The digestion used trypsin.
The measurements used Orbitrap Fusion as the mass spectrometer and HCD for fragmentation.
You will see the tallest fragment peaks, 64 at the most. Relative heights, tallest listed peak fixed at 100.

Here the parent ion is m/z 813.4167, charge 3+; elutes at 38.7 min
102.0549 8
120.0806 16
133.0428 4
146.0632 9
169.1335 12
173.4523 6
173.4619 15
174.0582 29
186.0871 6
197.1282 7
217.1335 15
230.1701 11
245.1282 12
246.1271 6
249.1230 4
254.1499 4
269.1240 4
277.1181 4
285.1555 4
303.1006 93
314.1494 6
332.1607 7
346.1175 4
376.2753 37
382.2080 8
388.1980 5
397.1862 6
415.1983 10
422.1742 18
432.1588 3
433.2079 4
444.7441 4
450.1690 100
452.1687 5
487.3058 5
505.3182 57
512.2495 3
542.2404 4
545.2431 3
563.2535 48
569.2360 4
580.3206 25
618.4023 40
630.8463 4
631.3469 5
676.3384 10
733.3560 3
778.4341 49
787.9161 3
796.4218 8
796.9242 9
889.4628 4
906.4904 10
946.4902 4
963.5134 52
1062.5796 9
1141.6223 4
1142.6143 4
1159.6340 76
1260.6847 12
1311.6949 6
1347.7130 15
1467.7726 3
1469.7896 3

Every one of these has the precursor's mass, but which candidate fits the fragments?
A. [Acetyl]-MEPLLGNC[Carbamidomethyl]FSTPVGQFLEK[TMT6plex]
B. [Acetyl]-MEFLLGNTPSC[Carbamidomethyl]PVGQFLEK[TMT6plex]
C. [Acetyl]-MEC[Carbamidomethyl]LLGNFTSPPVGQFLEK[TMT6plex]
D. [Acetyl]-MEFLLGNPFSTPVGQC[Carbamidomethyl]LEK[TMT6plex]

D: [Acetyl]-MEFLLGNPFSTPVGQC[Carbamidomethyl]LEK[TMT6plex].

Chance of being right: 99%
Peak annotations:
102.0549	Imm-E
120.0806	Imm-F
133.0428	Imm-C(cam)
146.0632	a1
169.1335	internal-PV-CO
174.0582	b1
186.0871	internal-GQ
197.1282	internal-PV
217.1335	internal-PF-CO
230.1701	tag ion
245.1282	internal-PF
249.1230	internal-EF-CO
254.1499	internal-PVG
269.1240	internal-GNP
277.1181	internal-EF
285.1555	internal-LGN
303.1006	b2
314.1494	internal-PFS-H2O
332.1607	internal-PFS
346.1175	internal-GQC[Carbamidomethyl]
376.2753	y1
382.2080	internal-LGNP
422.1742	a3
432.1588	b3-H2O
433.2079	internal-PFST
444.7441	y5-H2O²⁺
450.1690	b3
487.3058	y2-H2O
505.3182	y2
542.2404	internal-PVGQC[Carbamidomethyl]
545.2431	b4-H2O
563.2535	b4
580.3206	y8²⁺
618.4023	y3
630.8463	y9²⁺
631.3469	y9²⁺ M+1
676.3384	b5
733.3560	b6
778.4341	y4
796.4218	y12²⁺
796.9242	y12²⁺ M+1
889.4628	y5-NH3
906.4904	y5
946.4902	y6-NH3
963.5134	y6
1062.5796	y7
1141.6223	y8-H2O
1142.6143	y8-NH3
1159.6340	y8
1260.6847	y9
1347.7130	y10